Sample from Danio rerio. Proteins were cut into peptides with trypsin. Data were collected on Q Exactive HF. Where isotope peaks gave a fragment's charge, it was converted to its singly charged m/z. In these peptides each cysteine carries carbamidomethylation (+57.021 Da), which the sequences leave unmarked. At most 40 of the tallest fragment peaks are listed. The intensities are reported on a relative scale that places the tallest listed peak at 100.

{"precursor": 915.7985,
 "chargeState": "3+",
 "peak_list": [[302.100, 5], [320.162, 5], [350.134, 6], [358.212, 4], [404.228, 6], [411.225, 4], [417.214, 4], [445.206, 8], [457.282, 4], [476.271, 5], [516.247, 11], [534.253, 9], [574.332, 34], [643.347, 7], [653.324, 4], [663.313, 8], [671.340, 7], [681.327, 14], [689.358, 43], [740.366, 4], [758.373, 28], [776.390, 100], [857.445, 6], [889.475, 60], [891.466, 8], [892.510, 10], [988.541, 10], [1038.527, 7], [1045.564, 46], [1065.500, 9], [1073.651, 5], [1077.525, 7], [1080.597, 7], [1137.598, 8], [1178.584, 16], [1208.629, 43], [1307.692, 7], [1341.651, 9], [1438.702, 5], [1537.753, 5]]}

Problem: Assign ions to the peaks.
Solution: 302.10 = int. ADD, 320.16 = int. VYG, 350.13 = b3, 358.21 = int. FPI, 404.23 = y4, 445.21 = b4-H2O, 457.28 = int. PIFV, 516.25 = b5-H2O, 534.25 = b5, 574.33 = y6, 643.35 = int. PIFVAD, 663.31 = b6-H2O, 671.34 = y7-H2O, 681.33 = b6, 689.36 = y7, 758.37 = y8-H2O, 776.39 = y8, 889.48 = y9, 891.47 = b8, 988.54 = y10, 1038.53 = b9, 1045.56 = y11, 1137.60 = b10, 1208.63 = b11, 1307.69 = y13, 1438.70 = b13, 1537.75 = b14

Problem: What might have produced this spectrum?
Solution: EYGLAFPIFVADDVYGVISN(deam)GLSAAR
ID confidence: 99%

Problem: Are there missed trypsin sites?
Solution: None were missed.